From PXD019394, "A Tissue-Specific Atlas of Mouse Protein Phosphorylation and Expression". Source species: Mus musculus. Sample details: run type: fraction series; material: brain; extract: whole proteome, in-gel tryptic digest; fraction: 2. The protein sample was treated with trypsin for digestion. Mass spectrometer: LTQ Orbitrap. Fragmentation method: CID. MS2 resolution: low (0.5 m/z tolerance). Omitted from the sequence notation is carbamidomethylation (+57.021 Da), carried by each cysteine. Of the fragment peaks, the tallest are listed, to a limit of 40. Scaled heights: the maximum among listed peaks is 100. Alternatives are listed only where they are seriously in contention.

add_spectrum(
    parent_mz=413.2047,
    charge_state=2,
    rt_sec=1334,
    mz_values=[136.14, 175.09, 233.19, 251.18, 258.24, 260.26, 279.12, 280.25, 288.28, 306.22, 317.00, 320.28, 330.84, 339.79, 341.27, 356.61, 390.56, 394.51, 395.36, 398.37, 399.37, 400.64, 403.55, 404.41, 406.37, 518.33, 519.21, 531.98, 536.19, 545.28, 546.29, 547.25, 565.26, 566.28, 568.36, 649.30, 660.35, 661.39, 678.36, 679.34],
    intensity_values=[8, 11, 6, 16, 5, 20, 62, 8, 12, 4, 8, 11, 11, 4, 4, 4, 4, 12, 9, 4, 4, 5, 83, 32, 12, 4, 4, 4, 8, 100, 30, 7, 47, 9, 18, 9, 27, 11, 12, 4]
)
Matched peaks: 136.14 imm(Y) | 251.18 a2 | 260.26 y2 | 279.12 b2 | 566.28 b5 | 679.34 b6
Peptide call: DYDTALK
Certainty: 95%
Modified residues: none | Molecular formula: C36H56N8O14 | Calculated mass: 824.3916 Da | Error: +3.9 ppm | Intensity explained: 18% | Bonds covered: 3 of 6 | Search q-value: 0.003 | Observed mass: 824.395 Da